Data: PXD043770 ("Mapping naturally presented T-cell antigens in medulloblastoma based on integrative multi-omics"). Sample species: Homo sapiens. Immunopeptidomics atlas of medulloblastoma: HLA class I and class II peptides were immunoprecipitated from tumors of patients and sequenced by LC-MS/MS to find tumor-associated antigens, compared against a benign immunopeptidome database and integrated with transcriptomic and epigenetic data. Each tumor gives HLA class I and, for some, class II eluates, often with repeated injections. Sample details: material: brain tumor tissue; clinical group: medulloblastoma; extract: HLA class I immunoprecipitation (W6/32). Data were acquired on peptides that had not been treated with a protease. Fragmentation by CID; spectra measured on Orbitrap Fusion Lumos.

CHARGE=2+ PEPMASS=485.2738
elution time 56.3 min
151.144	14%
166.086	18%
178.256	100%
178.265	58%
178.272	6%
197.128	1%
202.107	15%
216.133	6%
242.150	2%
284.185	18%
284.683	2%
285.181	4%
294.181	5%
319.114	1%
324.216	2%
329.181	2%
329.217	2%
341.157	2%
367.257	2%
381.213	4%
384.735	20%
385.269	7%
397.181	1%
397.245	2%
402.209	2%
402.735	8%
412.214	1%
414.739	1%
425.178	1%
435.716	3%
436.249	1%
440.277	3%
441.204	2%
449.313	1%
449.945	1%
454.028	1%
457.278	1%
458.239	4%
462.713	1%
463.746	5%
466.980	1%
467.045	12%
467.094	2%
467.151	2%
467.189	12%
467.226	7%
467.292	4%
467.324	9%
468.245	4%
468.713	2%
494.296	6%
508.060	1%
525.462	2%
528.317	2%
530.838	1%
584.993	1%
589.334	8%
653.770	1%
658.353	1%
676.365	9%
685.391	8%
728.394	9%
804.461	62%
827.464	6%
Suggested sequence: AAVSFISKF (confidence 0.99)
Modified residues: none; Elemental formula: C47H72N10O12; Theoretical neutral mass: 968.5331 Da; Precursor mass error: -0.1 ppm; From protein: Protein BTG1 (BTG1, P62324); Observed mass: 968.533 Da; Order not shown by the fragments: none
Peaks accounted for:
151.144	14% (unknown)
166.086	18% (y1)
178.256	100% (unknown)
178.265	58% (unknown)
178.272	6% (unknown)
197.128	1% (unknown)
202.107	15% (unknown)
216.133	6% (unknown)
242.150	2% (b3)
284.185	18% (unknown)
284.683	2% (unknown)
285.181	4% (unknown)
294.181	5% (y2)
319.114	1% (unknown)
324.216	2% (unknown)
329.181	2% (b4)
329.217	2% (int ISK)
341.157	2% (unknown)
367.257	2% (unknown)
381.213	4% (y3)
384.735	20% (unknown)
385.269	7% (unknown)
397.181	1% (unknown)
397.245	2% (unknown)
402.209	2% (unknown)
402.735	8% (b8^2)
412.214	1% (unknown)
414.739	1% (unknown)
425.178	1% (unknown)
435.716	3% (unknown)
436.249	1% (unknown)
440.277	3% (unknown)
441.204	2% (unknown)
449.313	1% (unknown)
449.945	1% (unknown)
454.028	1% (unknown)
457.278	1% (unknown)
458.239	4% (b5-H2O)
462.713	1% (unknown)
463.746	5% (unknown)
466.980	1% (unknown)
467.045	12% (unknown)
467.094	2% (unknown)
467.151	2% (unknown)
467.189	12% (unknown)
467.226	7% (unknown)
467.292	4% (unknown)
467.324	9% (unknown)
468.245	4% (unknown)
468.713	2% (unknown)
494.296	6% (y4)
508.060	1% (unknown)
525.462	2% (unknown)
528.317	2% (unknown)
530.838	1% (unknown)
584.993	1% (unknown)
589.334	8% (b6)
653.770	1% (unknown)
658.353	1% (b7-H2O)
676.365	9% (b7)
685.391	8% (unknown)
728.394	9% (y6)
804.461	62% (b8)
827.464	6% (y7)